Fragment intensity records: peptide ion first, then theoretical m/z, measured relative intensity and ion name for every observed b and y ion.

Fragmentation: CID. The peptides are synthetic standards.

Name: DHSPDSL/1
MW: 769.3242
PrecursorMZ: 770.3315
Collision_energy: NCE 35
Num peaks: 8
253.093 27 b2+
334.161 1 y3+
340.125 69 b3+
431.214 72 y4+
518.246 100 y5+
552.205 25 b5+
639.237 35 b6+
655.305 25 y6+

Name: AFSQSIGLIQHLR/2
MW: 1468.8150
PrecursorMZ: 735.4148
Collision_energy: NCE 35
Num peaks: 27
219.113 1 b2+
288.203 6 y2+
306.145 2 b3+
418.759 2 y7++
425.262 15 y3+
434.203 2 b4+
475.301 2 y8++
518.817 4 y9++
521.235 4 b5+
553.320 36 y4+
582.846 4 y10++
626.362 39 y11++
634.320 3 b6+
666.405 32 y5+
691.341 4 b7+
699.896 6 y12++
779.489 13 y6+
804.425 5 b8+
836.510 100 y7+
917.509 4 b9+
949.594 24 y8+
1036.626 30 y9+
1045.568 2 b10+
1164.685 4 y10+
1182.627 7 b11+
1251.717 6 y11+
1295.711 10 b12+

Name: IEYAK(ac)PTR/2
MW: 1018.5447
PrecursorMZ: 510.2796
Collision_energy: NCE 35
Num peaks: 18
175.119 3 y1+
243.134 35 b2+
272.166 1 y4++
276.167 5 y2+
372.700 1 b6++
373.219 50 y3+
389.216 65 y6++
406.197 11 b3+
423.224 1 b7++
453.738 3 y7++
477.234 11 b4+
543.325 24 y4+
614.362 29 y5+
647.340 24 b5+
744.393 2 b6+
777.425 100 y6+
845.440 3 b7+
906.468 5 y7+

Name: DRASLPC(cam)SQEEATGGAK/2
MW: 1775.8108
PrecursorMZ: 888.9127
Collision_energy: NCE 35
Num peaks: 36
272.135 1 b2+
275.171 3 y3+
332.193 5 y4+
343.172 1 b3+
430.204 3 b4+
433.241 6 y5+
504.278 9 y6+
543.289 21 b5+
569.246 1 y11++
572.756 1 b10++
617.772 2 y12++
633.320 6 y7+
640.341 3 b6+
674.314 5 y13++
723.320 3 b13++
751.831 1 b14++
753.349 2 y15++
762.363 10 y8+
780.341 3 b15++
800.372 6 b7+
815.860 5 b16++
831.399 100 y16++
977.453 5 y10+
1015.463 10 b9+
1137.484 3 y11+
1144.505 14 b10+
1234.537 36 y12+
1273.548 15 b11+
1344.585 10 b12+
1347.621 3 y13+
1434.653 2 y14+
1445.633 6 b13+
1502.654 4 b14+
1505.690 3 y15+
1559.675 3 b15+
1630.713 9 b16+